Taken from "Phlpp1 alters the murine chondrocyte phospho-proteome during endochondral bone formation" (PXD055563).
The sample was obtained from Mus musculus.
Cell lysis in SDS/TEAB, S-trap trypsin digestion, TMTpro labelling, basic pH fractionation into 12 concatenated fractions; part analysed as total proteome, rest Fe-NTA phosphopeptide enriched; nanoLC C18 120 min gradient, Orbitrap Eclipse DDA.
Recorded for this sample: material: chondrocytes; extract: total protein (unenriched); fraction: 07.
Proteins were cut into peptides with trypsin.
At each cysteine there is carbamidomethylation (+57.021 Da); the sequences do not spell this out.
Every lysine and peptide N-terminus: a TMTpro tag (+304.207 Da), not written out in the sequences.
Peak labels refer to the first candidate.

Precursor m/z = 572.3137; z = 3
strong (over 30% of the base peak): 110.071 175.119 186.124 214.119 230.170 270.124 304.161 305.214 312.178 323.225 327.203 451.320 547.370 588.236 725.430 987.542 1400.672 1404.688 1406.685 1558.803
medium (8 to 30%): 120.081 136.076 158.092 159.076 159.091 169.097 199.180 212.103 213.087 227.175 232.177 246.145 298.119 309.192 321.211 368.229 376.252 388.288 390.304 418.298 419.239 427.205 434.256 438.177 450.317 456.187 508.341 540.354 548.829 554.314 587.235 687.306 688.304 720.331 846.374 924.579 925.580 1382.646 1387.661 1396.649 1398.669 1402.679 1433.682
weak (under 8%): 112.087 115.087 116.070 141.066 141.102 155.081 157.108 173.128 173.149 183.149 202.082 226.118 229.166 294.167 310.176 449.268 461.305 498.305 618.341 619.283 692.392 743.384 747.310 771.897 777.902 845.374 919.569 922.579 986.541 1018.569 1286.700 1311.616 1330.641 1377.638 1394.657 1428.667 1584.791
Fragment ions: {"175.12": "y1 +R", "304.16": "y2 +E", "619.28": "y4 +WE", "720.33": "y5 +T", "434.26": "b1 +E", "498.31": "b3^2+ +KE", "548.83": "b4^2+ +T", "157.11": "y1-H2O", "158.09": "y1-NH3", "112.09": "imm. R-NH3", "159.09": "imm. W", "305.21": "intact tag"}
Call: EKETWEER (prob. 90%)
PTMs: only the fixed ones
Chemical formula: C63[13C]14H121N15[15N]4O24
Calculated monoisotopic mass: 1713.9183 Da
Precursor mass error: +0.6 ppm
Explained intensity: 12%
Backbone bonds with an ion: 5 of 7
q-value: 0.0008
Measured neutral mass: 1713.919 Da
Residues the ladder does not order: K2-E3, W5-E6